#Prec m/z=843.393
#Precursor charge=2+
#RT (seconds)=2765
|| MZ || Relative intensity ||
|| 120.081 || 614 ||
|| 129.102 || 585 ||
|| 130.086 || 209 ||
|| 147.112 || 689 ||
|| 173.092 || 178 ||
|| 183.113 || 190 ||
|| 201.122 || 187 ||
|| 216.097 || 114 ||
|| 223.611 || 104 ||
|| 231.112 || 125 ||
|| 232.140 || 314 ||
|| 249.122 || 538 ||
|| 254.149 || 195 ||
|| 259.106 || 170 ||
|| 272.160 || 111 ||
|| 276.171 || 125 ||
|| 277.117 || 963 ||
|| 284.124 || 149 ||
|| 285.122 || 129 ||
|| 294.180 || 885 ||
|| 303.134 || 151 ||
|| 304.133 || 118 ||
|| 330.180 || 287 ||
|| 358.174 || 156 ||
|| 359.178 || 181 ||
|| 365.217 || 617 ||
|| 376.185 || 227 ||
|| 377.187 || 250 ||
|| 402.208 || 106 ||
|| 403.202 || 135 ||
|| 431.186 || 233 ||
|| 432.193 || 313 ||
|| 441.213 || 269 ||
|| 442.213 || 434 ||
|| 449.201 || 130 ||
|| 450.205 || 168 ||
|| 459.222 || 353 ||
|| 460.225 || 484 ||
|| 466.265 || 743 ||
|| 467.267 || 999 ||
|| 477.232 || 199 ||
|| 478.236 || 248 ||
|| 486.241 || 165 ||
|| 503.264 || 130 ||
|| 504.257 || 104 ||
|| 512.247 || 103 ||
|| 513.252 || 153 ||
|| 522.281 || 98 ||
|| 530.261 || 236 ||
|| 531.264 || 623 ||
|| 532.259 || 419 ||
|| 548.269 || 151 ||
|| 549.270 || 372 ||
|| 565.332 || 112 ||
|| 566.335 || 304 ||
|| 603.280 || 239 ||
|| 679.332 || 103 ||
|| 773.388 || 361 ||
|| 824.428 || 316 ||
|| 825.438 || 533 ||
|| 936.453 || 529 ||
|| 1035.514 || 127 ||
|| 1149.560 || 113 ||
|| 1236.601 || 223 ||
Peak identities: imm(F) 120.081, y10 936.453, y10-NH3++ 460.225, y9 773.388, y2 232.140, b4-H2O 432.193, y7 603.280, y13 1236.601, b4 450.205, y11 1035.514, b3-H2O 304.133, y12 1149.560
Top hit: FSSQSNVYGLAGGADGR
Match confidence: probable
PTMs: none
Calculated monoisotopic mass: 1684.7805 Da
Explained intensity: 19%
Cleavages seen: 7 of 16
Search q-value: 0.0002

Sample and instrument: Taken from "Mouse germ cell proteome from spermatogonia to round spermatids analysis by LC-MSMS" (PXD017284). Material from Mus musculus was analysed. The sample: material: male germ cells; fraction: fraction 3. Peptides were produced with trypsin as the protease. Instrument: Q Exactive HF; fragmentation: HCD.